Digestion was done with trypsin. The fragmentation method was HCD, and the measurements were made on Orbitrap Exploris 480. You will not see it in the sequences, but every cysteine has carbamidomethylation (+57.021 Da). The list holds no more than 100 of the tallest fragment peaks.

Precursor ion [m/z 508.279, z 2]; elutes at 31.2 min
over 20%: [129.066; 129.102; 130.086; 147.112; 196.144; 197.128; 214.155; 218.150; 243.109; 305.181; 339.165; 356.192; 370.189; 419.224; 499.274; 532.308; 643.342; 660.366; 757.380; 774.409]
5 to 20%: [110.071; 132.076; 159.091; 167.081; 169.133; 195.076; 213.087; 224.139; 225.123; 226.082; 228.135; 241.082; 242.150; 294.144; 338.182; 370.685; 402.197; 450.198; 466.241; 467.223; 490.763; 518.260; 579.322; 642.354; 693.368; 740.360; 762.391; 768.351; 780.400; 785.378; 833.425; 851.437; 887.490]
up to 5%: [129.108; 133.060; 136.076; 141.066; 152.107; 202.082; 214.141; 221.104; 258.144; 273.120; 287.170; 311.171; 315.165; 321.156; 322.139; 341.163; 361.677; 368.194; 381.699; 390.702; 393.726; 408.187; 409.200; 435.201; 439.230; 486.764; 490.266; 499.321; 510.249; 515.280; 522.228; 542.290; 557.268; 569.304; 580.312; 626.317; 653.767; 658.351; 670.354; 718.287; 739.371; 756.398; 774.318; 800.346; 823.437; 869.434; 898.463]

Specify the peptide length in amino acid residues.
It contains 9 residues.

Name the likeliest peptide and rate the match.
QINQLNSAK 99%

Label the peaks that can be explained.
774.41 y7, 499.27 p-H2O++, 214.16 a2, 532.31 y5, 419.22 y4, 129.10 y1-H2O, 147.11 y1, 130.09 y1-NH3, 339.17 b3-NH3, 305.18 y3, 243.11 internal NQ, 660.37 y6, 356.19 b3, 643.34 y6-NH3, 757.38 y7-NH3, 218.15 y2, 225.12 b2-NH3, 402.20 y4-NH3, 242.15 b2, 224.14 b2-H2O, 467.22 b4-NH3, 466.24 b4-H2O, 579.32 b5-H2O, 693.37 b6-H2O, 780.40 b7-H2O, 887.49 y8, 851.44 b8-H2O, 228.14 internal IN, 338.18 b3-H2O, 642.35 y6-H2O, 515.28 y5-NH3, 258.14 y5-NH3++, 580.31 b5-NH3, 202.08 internal NS, 273.12 internal NSA, 315.17 internal LNS, 756.40 y7-H2O, 287.17 y3-H2O